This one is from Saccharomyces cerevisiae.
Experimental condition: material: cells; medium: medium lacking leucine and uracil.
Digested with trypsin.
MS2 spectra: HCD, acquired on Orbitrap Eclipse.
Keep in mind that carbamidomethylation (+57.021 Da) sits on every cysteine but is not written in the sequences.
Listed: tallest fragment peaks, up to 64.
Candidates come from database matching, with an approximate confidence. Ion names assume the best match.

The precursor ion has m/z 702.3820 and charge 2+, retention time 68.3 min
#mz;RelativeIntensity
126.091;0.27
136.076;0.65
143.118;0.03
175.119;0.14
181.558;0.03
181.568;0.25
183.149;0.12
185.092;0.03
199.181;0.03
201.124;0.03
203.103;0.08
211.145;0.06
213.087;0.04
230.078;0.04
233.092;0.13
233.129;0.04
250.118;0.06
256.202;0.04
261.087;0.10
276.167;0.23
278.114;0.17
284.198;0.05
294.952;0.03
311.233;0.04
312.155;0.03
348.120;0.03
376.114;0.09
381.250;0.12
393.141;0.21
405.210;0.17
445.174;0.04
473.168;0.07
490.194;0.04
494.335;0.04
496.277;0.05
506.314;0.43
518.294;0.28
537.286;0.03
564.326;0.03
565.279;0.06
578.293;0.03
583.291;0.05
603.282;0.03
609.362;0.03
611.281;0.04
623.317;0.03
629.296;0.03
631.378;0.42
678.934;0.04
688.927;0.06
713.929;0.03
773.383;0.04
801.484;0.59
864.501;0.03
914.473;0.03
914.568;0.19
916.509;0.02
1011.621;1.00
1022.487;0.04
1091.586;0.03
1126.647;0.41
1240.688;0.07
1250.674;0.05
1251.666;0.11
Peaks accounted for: 175.12: y1 +R, 276.17: y2 +T, 405.21: y3 +E, 518.29: y4 +L, 631.38: y5 +L, 801.48: y6 +K(ac), 914.57: y7 +I, 1011.62: y8 +P, 506.31: y8^2, 1126.65: y9 +D, 1240.69: y10 +N, 278.11: b2 +YN, 393.14: b3 +D, 490.19: b4 +P, 603.28: b5 +I, 773.38: b6 +K(ac), 261.09: b2-17, 376.11: b3-17, 473.17: b4-17, 250.12: a2, 183.15: PI-28 internal, 185.09: DP-28 internal, 211.15: PI internal, 213.09: DP internal, 230.08: ND internal, 256.20: IK(ac)-28 internal, 284.20: IK(ac) internal, 381.25: PIK(ac) internal, 494.34: PIK(ac)L internal, 496.28: DPIK(ac) internal, 126.09: Imm-K(ac)-17, 136.08: Imm-Y, 143.12: Imm-K(ac)
Candidate: YNDPIK(ac)LLETR
ID confidence: 0.99
Molecular formula: C63H102N16O20 | Mass error: +2.7 ppm | Matched intensity: 81% | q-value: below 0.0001 | Protein's organism: Saccharomyces cerevisiae